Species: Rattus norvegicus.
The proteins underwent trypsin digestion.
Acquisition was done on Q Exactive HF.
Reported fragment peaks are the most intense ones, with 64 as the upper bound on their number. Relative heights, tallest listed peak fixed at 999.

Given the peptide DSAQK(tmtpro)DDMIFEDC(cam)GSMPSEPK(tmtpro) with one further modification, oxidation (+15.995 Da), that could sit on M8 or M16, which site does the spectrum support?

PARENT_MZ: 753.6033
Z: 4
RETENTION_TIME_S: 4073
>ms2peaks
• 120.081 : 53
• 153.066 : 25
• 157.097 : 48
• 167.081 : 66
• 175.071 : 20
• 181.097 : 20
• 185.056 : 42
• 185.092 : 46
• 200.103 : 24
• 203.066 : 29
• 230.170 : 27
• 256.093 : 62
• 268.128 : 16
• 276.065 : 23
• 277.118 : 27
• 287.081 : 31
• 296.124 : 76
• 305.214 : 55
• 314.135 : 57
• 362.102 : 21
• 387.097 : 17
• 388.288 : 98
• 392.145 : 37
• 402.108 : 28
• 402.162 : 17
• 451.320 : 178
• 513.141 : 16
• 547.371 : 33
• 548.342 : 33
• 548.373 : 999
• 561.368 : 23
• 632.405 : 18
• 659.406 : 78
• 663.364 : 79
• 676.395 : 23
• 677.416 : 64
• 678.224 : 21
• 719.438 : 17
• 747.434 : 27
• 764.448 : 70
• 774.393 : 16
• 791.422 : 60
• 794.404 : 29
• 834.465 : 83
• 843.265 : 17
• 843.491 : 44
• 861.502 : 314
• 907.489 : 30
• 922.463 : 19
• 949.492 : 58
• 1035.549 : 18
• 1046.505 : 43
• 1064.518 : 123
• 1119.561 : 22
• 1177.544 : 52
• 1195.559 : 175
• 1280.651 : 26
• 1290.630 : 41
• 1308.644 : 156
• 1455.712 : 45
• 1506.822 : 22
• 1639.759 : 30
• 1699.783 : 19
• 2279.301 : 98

b_8 at 1195.559, b_9 at 1308.644 and b_10 at 1455.712 can be explained by M16 but not by M8. The modification lies on M16, hence DSAQK(tmtpro)DDMIFEDC(cam)GSM(ox)PSEPK(tmtpro).

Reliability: firm
Fragment annotation: 451.320 is y_1, 548.373 is y_2, 677.416 is y_3, 764.448 is y_4, 861.502 is y_5, 203.066 is b_2, 402.162 is b_4, 834.465 is b_5, 949.492 is b_6, 1064.518 is b_7, 1195.559 is b_8, 1308.644 is b_9, 1455.712 is b_10, 1699.783 is b_12, 659.406 is y_3-H2O, 843.491 is y_5-H2O, 1639.759 is y_12-CH4SO, 185.056 is b_2-H2O, 256.093 is b_3-H2O, 1046.505 is b_7-H2O, 1177.544 is b_8-H2O, 1290.630 is b_9-H2O, 175.071 is a_2, 1280.651 is a_9, 157.097 is int(PS-CO), 167.081 is int(PS-H2O), 185.092 is int(PS), 200.103 is int(AQ), 276.065 is int(DC(cam)), 277.118 is int(FE), 296.124 is int(PSE-H2O), 314.135 is int(PSE), 362.102 is int(DDM), 392.145 is int(FED), 561.368 is int(QK(tmtpro)), 632.405 is int(AQK(tmtpro)), 663.364 is int(K(tmtpro)DD), 676.395 is int(QK(tmtpro)D), 719.438 is int(SAQK(tmtpro)), 747.434 is int(AQK(tmtpro)D), 791.422 is int(QK(tmtpro)DD), 794.404 is int(K(tmtpro)DDM), 120.081 is Imm-F, 305.214 is cleaved tag